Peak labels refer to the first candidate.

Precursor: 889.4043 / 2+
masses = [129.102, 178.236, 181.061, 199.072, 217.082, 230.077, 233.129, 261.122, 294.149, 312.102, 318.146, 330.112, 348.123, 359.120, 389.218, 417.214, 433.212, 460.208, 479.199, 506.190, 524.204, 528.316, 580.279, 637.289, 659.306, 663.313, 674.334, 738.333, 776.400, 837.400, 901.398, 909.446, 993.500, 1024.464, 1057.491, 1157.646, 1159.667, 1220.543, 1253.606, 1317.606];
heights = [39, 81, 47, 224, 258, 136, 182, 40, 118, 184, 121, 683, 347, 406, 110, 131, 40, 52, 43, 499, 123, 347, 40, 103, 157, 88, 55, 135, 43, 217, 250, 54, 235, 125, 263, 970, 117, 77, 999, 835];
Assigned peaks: {"y2": 294.15, "y4": 524.20, "y5": 637.29, "y6": 738.33, "y7": 901.40, "y9": 1057.49, "y10": 1220.54, "y11": 1317.61, "y11^2": 659.31, "b2": 217.08, "b3": 348.12, "y1-H2O": 129.10, "y4-CH4SO": 460.21, "y4-H2O": 506.19, "y6-CH4SO": 674.33, "y7-CH4SO": 837.40, "y11-CH4SO": 1253.61, "b2-H2O": 199.07, "b3-H2O": 330.11, "internal PY-CO": 233.13, "internal PY": 261.12, "internal PYG": 318.15, "internal PYGV": 417.21, "internal PYGVY": 580.28}
Likeliest peptide: ESMLPYGVYTIDDM[+15.9949]K - 0.99
Mods: oxidation on M14 | Elemental formula: C78H120N16O27S2 | Calculated monoisotopic mass: 1776.7950 Da | Explained intensity: 66% | Protein match: General transcription and DNA repair factor IIH helicase subunit XPD (LOC113493797, A0A7E5VH90) | Location: 167-181 | Observed mass: 1776.794 Da

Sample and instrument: Organisms in this study: Spodoptera frugiperda and Trichoplusia ni. Sample conditions: strain: High Five; material: cells; extract: tryptic peptides, high pH reversed-phase prefractionated; method: MaxQuant Andromeda peak list, HCD FTMS. Digestion was done with trypsin. Where isotope peaks gave a fragment's charge, it was converted to its singly charged m/z.